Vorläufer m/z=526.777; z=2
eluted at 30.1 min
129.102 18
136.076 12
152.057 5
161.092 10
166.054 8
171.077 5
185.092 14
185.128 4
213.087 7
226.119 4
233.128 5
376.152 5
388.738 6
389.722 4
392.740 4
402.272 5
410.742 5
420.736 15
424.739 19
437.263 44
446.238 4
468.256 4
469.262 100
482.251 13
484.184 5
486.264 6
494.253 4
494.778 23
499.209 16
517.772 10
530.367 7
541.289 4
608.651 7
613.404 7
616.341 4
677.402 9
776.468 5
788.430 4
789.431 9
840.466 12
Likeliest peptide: DPYM(+15.99)KKLAA - firm, 99%
Chemical formula: C47H77N11O14S
Monoisotopic mass: 1051.5372 Da
Intensity explained: 68%
Cleavages seen: 7 of 8
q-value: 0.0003
Neutral mass: 1051.539 Da
Fragment annotation: Imm-Y = 136.076; y_2 = 161.092; a_2 = 185.092; internal LA = 185.128; b_2 = 213.087; b_3 = 376.152; y_7-CH4SO++ = 388.738; y_4 = 402.272; y_7++ = 420.736; y_8-CH4SO++ = 437.263; y_8++ = 469.262; b_8++ = 482.251; parent-CH4SO++ = 494.778; parent-H2O++ = 517.772; y_5 = 530.367; y_6-CH4SO = 613.404; y_6 = 677.402; y_7-CH4SO = 776.468; y_7 = 840.466

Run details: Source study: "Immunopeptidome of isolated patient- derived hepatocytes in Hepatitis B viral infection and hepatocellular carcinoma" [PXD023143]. Sampled organism(s): Homo sapiens. The sample: extract: HLA-I bound peptides (immunoprecipitation). Proteolytic digestion was not part of the sample preparation. Instrument and fragmentation method: Orbitrap Fusion Lumos, HCD.